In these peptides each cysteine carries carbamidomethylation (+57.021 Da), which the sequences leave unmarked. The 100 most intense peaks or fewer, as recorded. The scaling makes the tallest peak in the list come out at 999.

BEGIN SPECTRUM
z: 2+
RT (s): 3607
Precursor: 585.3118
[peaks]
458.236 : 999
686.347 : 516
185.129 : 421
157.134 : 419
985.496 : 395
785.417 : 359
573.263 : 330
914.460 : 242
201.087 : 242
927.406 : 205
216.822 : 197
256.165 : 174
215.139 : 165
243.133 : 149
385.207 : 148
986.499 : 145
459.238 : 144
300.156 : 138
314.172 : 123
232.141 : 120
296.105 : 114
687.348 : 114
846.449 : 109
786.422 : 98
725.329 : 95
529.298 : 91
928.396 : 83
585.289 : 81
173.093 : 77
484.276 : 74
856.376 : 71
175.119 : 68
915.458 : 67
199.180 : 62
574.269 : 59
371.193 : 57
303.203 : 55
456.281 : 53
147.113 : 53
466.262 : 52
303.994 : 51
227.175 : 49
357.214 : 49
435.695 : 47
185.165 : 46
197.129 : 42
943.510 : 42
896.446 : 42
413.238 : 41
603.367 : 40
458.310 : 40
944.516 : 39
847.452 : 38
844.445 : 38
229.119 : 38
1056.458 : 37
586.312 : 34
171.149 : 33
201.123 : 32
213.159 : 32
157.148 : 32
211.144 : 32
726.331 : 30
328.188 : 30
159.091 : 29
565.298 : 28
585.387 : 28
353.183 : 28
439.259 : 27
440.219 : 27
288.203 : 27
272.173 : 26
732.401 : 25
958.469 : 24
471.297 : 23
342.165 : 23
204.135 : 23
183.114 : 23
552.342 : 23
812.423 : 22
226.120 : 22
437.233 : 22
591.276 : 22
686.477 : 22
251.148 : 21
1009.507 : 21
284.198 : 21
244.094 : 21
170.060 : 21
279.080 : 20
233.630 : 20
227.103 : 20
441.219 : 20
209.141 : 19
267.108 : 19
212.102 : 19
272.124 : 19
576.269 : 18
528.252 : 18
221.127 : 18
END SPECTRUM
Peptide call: ALAEVLDPEGR
Confidence: 99%
Molecular formula: C50H84N14O18
Precursor mass error: +0.2 ppm
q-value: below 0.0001
From protein: Agouti-related protein (AGRP, P56413)
Protein positions: 71-81
Taxon: Bos taurus
Residues whose order the peaks leave open: A1-L2, P8-E9
Peak annotations:
a2 157.134
AE-CO internal 173.093
y1 175.119
b2 185.129
VL-CO internal 185.165
AE internal 201.087
EV-CO internal 201.123
VL internal 213.159
PE internal 227.103
EV internal 229.119
y2 232.141
b3 256.165
AEV internal 300.156
LAE internal 314.172
VLD internal 328.188
a4 357.214
b4 385.207
LAEV internal 413.238
a5 456.281
y4 458.236
y4 isotope 459.238
b5-H2O 466.262
b5 484.276
y5 573.263
y5 isotope 574.269
y6 686.347
y6 isotope 687.348
y7 785.417
y7 isotope 786.422
y8-H2O 896.446
y8 914.460
y8 isotope 915.458
y9 985.496
y9 isotope 986.499

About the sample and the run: The analysed material came from Bos taurus. Tissue homogenised with beads, protein extracted and digested with the PreOmics iST kit; peptides in 3% acetonitrile/0.1% formic acid analysed by label-free nanoLC-MS/MS on an M-Class UPLC coupled to a Q Exactive HF-X; MaxQuant/Andromeda search. Recorded for this sample: material: hypothalamic arcuate nucleus. Proteins were digested with trypsin. How were the ions fragmented? By HCD.